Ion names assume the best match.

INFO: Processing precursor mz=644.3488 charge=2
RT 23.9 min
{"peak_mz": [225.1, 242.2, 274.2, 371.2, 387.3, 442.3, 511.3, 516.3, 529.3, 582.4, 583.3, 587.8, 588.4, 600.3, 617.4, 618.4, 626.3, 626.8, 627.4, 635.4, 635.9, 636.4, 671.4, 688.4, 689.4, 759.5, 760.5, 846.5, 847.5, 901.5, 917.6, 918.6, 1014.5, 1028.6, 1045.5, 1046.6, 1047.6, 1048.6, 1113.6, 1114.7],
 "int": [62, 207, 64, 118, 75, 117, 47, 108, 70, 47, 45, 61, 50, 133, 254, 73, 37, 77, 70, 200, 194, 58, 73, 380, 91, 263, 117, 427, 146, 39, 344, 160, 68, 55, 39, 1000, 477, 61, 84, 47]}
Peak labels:
b2-NH3: 225.1
b2: 242.2
y2: 274.2
b3: 371.2
y3: 387.3
b4: 442.3
b5-H2O: 511.3
y4: 516.3
b5: 529.3
b6-H2O: 582.4
y11++: 587.8
b6: 600.3
y5: 617.4
y5 M+1: 618.4
p-H2O++: 635.4
y6: 688.4
y6 M+1: 689.4
y7: 759.5
y7 M+1: 760.5
y8: 846.5
y8 M+1: 847.5
b9: 901.5
y9: 917.6
y9 M+1: 918.6
b10: 1014.5
y10-H2O: 1028.6
y10: 1046.6
y10 M+1: 1047.6
b11: 1113.6
b11 M+1: 1114.7
Leading candidate: LQEASAATELVR
Confidence: 99%
Elemental formula: C54H94N16O20
Calculated monoisotopic mass: 1286.6830 Da
Bond coverage: 11 of 11
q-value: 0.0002
Organism: Bifidobacterium longum
Neutral mass: 1286.683 Da

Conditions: The study covers Bifidobacterium longum subsp. infantis and Bifidobacterium longum subsp. infantis ATCC 15697 = JCM 1222 = DSM 20088. The sample: strain: ATCC 15697 (UMA 272); material: cells; medium: modified MRS with L-cysteine 0.03% only; time: mid-exponential phase. The protease here was trypsin. The instrument was Orbitrap Fusion. Low-resolution MS/MS; allow 0.5 m/z on fragment masses.